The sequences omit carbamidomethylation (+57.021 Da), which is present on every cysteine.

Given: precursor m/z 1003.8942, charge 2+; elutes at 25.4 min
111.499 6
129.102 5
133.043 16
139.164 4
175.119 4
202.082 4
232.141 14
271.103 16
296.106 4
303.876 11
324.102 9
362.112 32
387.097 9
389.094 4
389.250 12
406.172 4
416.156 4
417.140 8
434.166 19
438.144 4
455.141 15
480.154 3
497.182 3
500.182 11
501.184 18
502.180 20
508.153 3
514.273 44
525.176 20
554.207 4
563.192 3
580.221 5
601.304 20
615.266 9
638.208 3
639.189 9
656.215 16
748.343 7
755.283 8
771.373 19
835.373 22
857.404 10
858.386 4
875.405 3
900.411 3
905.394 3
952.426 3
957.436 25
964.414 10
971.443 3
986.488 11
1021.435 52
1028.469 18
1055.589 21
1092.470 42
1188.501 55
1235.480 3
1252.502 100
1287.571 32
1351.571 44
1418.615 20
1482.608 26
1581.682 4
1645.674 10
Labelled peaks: 175.119 (y1+), 232.141 (y2+), 514.273 (y5+), 601.304 (y6+), 748.343 (y7+), 835.373 (y8+), 964.414 (y9+), 1021.435 (y10+), 1092.470 (y11+), 1252.502 (y12+), 1351.571 (y13+), 1482.608 (y14+), 1645.674 (y15+), 202.082 (b2+), 362.112 (b3+), 525.176 (b4+), 656.215 (b5+), 755.283 (b6+), 771.373 (y8-CH4SO+), 900.411 (y9-CH4SO+), 957.436 (y10-CH4SO+), 1028.469 (y11-CH4SO+), 1188.501 (y12-CH4SO+), 1235.480 (y12-NH3+), 1287.571 (y13-CH4SO+), 1418.615 (y14-CH4SO+), 1581.682 (y15-CH4SO+), 508.153 (b4-NH3+), 638.208 (b5-H2O+), 639.189 (b5-NH3+), 497.182 (a4+), 296.106 (int. CY-CO), 324.102 (int. CY), 438.144 (int. NCY), 455.141 (int. CYM), 554.207 (int. CYMV), 133.043 (imm(C(cam)))
Candidate: SNCYMVCAGESM[+15.9949]SPGQGR
Estimated probability: 0.99
Molecular formula: C77H123N25O30S4
Share of listed intensity explained: 76%
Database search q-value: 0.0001
Protein's organism: Homo sapiens
Observed mass: 2005.774 Da
Residues the ladder does not order: S1-N2, P14-Q16

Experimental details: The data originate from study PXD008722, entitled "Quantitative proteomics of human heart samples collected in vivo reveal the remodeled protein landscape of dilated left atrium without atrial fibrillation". The origin of the sample is Homo sapiens. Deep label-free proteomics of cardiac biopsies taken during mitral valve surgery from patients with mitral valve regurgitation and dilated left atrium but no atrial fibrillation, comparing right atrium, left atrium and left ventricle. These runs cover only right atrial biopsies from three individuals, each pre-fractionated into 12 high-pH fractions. Experimental condition: material: right atrium biopsy; clinical group: mitral valve regurgitation; fraction: 7. Protease: trypsin. The instrument in this experiment was Q Exactive; ions were fragmented by HCD.